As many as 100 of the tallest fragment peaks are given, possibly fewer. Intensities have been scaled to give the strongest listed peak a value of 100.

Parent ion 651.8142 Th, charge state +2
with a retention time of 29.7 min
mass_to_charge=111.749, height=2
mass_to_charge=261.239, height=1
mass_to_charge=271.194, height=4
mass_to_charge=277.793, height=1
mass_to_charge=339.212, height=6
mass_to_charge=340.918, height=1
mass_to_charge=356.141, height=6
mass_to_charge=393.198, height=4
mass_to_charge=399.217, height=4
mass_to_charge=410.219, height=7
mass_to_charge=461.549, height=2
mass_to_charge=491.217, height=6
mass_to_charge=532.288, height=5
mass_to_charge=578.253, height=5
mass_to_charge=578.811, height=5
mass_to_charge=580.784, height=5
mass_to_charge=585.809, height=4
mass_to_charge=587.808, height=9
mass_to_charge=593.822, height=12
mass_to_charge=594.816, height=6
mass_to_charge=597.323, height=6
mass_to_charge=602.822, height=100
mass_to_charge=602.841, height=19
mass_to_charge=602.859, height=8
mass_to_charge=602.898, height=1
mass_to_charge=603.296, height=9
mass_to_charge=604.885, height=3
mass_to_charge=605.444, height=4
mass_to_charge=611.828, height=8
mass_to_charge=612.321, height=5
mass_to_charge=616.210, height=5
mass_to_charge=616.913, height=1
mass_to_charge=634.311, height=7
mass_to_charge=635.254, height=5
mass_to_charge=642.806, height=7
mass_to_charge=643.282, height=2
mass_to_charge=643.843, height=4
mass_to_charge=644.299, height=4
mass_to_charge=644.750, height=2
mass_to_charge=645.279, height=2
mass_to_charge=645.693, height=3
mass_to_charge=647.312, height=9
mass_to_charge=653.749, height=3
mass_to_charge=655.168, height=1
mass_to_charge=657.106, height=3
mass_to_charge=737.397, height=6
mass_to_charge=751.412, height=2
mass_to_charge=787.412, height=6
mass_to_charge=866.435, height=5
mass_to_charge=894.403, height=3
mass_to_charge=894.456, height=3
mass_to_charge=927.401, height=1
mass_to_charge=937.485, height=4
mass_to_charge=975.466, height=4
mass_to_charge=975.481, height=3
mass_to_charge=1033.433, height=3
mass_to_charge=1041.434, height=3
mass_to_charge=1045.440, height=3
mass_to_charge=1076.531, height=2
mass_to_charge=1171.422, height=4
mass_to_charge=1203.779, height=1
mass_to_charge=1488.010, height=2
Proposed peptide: RLS(+79.97)ESQLSFR 99%
Chemical formula: C52H88N17O20P
Mass error: +0.7 ppm
Protein: RNA-binding protein 14 (RBM14, Q96PK6)
Observed mass: 1301.614 Da
Stretches of unproven order: R1-L2, S5-L7, F9-R10
Peak assignments: 339.212 b3-H3PO4 | 491.217 b8++ | 602.822 prec-H3PO4++ | 635.254 b5-H2O | 642.806 prec-H2O++ | 737.397 y6 | 866.435 y7 | 894.403 b7 | 1033.433 y8

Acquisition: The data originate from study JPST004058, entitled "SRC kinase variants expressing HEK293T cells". The sample originates from Homo sapiens. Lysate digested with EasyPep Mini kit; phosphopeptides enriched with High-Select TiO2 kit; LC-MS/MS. Recorded for this sample: strain: HEK293T; material: cell lysate; extract: TiO2 phosphopeptide enrichment; genotype: GFP only (control). Enzyme used for proteolysis: trypsin.